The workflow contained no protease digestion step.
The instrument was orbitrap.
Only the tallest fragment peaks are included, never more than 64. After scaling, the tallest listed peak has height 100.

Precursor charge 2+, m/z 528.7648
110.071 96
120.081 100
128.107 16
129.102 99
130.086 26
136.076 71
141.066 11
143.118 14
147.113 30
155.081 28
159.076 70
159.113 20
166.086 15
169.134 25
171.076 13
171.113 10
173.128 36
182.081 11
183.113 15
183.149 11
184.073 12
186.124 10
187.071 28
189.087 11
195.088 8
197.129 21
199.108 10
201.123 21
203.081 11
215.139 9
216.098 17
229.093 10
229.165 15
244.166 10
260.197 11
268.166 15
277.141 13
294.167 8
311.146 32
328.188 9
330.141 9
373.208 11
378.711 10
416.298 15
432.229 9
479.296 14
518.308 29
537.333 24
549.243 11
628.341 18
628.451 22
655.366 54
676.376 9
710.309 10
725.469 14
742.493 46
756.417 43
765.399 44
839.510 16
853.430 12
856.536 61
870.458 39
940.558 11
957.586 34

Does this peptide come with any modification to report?
No modifications to list.

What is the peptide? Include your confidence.
DANTHRPVF (secure, 99%)

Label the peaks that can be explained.
166.086 = y1 +F, 518.308 = y4 +RPV, 655.366 = y5 +H, 328.188 = y5++, 756.417 = y6 +T, 378.711 = y6++, 870.458 = y7 +N, 187.071 = b2 +DA, 853.430 = y7-NH3, 159.076 = a2, 110.071 = H immonium, 120.081 = F immonium

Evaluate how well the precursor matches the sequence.
Compared with the calculated m/z (528.7647), the error amounts to +0.2 ppm.